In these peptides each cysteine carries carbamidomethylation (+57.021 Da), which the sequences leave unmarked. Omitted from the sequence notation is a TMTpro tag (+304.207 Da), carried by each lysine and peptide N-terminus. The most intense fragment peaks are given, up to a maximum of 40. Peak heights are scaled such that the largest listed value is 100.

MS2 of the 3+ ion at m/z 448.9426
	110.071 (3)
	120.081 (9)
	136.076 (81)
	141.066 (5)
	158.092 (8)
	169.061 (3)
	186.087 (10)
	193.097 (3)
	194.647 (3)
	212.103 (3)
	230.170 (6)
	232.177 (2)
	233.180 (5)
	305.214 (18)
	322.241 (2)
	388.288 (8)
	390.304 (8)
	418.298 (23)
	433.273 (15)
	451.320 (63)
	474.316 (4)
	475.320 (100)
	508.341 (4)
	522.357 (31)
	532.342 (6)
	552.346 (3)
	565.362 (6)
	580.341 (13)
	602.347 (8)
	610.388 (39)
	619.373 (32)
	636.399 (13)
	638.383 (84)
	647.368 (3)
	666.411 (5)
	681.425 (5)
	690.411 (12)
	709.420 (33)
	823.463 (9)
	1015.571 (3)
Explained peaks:
immonium Y: 136.076
int AN-CO: 158.092
int AN: 186.087
cleaved tag: 305.214
a1: 390.304
b1: 418.298
y1: 451.320
b2: 475.320
y2: 522.357
a3: 610.388
y3-NH3: 619.373
y3: 636.399
b3: 638.383
a4: 681.425
y4-NH3: 690.411
b4: 709.420
b5: 823.463
What it could be:
- LGYANAK: confident
Theoretical neutral mass: 1343.8058 Da
Precursor error: +0.1 ppm
Residues the ladder does not order: none

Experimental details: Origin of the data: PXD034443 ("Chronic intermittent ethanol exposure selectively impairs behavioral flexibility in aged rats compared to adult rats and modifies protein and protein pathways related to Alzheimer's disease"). The sample was obtained from Rattus norvegicus. The sample: material: hippocampus; time: aged (70 weeks old at start); tmt mix: ethanol gavage and water gavage rats; fraction: 14. The proteins underwent trypsin digestion. Run on Q Exactive HF.